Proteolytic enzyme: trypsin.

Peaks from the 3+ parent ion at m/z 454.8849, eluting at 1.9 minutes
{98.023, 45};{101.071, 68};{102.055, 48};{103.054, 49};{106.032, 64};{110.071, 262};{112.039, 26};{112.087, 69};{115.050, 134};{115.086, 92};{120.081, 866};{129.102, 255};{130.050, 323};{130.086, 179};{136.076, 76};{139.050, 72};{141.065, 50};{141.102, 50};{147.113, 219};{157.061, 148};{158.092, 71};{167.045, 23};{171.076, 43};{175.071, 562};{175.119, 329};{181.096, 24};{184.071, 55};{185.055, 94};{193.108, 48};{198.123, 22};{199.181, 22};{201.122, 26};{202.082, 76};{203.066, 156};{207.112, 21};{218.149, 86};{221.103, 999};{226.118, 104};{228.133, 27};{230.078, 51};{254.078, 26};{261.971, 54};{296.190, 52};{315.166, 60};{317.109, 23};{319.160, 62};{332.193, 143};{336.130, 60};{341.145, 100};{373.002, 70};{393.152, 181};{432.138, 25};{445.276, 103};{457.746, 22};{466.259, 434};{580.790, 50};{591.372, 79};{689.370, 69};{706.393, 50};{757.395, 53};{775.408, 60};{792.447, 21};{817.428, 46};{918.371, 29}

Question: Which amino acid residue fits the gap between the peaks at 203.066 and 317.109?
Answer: Here the gap is 114.043, a match for asparagine (N) with its residue mass of 114.043.

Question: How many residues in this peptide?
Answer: 11 amino acid residues.

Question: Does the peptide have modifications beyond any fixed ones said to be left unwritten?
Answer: None to report.

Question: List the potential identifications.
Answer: {"DSNDPQDFLRR": "99%"}

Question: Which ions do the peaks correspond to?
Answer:
101.071: immonium Q
112.087: immonium R-17
120.081: immonium F
158.092: y(1)-17
175.071: a(2)
175.119: y(1)
185.055: b(2)-18
203.066: b(2)
296.190: y(4)^2+
317.109: b(3)
341.145: int. DPQ
432.138: b(4)
457.746: y(7)-17^2+
466.259: y(7)^2+
580.790: y(9)^2+
591.372: y(4)
689.370: y(5)-17
706.393: y(5)
757.395: int. PQDFLR
817.428: y(6)-17

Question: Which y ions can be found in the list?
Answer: y1, y4, y5, y7 and y9.

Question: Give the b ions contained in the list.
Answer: b2, b3 and b4.

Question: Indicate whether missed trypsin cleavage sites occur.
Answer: Yes: after R10 (1 in all).

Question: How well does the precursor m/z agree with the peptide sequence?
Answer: The calculated m/z comes out at 454.8847, for an error of +0.4 ppm.